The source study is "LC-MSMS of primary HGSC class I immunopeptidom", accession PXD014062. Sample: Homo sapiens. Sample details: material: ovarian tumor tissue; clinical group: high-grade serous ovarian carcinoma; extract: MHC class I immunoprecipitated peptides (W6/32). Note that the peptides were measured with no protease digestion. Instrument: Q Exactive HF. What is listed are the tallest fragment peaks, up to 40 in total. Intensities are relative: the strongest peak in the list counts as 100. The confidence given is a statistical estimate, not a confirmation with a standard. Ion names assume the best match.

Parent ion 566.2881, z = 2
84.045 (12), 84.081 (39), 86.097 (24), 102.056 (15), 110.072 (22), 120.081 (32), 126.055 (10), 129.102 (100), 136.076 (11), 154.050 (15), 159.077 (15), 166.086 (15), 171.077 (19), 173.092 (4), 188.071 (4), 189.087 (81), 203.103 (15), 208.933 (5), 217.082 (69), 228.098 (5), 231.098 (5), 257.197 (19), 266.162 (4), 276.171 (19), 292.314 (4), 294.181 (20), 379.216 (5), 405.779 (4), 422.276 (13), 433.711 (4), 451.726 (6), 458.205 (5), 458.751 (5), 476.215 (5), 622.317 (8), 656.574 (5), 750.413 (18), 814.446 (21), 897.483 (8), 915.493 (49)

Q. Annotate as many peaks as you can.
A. 166.086 y1, 294.181 y2, 422.276 y3, 379.216 y6^2, 814.446 y7, 915.493 y8, 217.082 b2, 276.171 y2-H2O, 897.483 y8-H2O, 189.087 a2, 159.077 internal TG, 203.103 internal ET-CO, 231.098 internal ET, 257.197 internal KK, 84.045 imm. E-H2O, 84.081 imm. K-NH3, 102.056 imm. E, 120.081 imm. F

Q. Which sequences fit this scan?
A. SETGSTFKKF (prob. 99%)

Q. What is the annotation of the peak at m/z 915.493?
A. m/z 915.493 = y8; the last 8 residues (TGSTFKKF), charge 1+.